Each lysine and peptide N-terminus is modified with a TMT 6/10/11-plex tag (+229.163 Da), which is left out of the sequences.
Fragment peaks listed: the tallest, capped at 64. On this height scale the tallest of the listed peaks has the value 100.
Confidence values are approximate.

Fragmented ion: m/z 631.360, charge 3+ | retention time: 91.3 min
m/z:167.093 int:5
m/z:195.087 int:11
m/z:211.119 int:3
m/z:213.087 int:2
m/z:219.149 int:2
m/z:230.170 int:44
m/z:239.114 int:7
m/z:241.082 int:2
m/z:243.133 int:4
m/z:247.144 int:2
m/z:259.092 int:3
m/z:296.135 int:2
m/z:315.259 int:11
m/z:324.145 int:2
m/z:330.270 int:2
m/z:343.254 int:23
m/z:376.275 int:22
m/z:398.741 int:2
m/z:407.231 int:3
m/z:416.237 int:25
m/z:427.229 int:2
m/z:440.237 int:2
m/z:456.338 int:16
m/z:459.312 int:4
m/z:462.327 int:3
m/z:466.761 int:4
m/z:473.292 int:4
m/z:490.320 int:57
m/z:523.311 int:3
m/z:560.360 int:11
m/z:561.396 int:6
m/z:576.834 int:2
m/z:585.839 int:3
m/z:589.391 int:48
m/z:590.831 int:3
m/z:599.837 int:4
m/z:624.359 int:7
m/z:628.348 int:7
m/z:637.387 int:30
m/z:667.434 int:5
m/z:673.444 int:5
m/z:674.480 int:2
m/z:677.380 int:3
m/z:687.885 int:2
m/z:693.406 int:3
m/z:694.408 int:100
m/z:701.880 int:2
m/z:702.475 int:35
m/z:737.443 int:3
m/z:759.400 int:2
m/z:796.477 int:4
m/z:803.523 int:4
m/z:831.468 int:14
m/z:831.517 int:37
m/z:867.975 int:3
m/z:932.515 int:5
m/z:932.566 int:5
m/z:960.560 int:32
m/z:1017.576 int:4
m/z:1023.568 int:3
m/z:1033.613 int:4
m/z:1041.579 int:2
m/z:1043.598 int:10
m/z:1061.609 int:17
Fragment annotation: int(HG-28) 167.093, int(HG) 195.087, int(TH-28) 211.119, int(FV-28) 219.149, tag ion 230.170, int(TH) 239.114, int(EE-18) 241.082, int(LE) 243.133, int(FV) 247.144, int(EE) 259.092, int(THG) 296.135, a1 315.259, b1 343.254, y1 376.275, y5(2+) 416.237, a2 462.327, y6(2+) 466.761, y2-17 473.292, b2 490.320, a3 561.396, b3 589.391, b8-18(2+) 590.831, b8(2+) 599.837, b9(2+) 628.348, y3 637.387, a4 674.480, y4-17 677.380, y4 694.408, b10(2+) 701.880, b4 702.475, a5 803.523, y5 831.468, b5 831.517, y6 932.515, a6 932.566, b6 960.560, a7 1033.613, b7-18 1043.598, b7 1061.609
What it could be:
#1 IFVLEETHGFNK: 99%
Calculated monoisotopic mass: 1891.0609 Da; Bond coverage: 11 of 11; Source protein: CAAX prenyl protease (ste24a, Q7K172); Protein positions: 137-148; Species: Drosophila melanogaster
Probable co-eluting peptide: IIPNESGTLITM[Oxidation]K (3+), giving b2 456.338, y2 523.311, y3 624.359, b4 667.434, y4 737.443, b5 796.477, b8 1041.579

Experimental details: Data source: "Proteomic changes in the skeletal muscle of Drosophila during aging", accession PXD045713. Derived from Drosophila melanogaster. Conditions of this sample: run type: fraction series; strain: w1118; material: thorax (skeletal muscle), male; mixed conditions: age 1 week and 8 weeks; fraction: 5. Peptides were generated by digestion with trypsin. Instrument and fragmentation method: Orbitrap Fusion, HCD.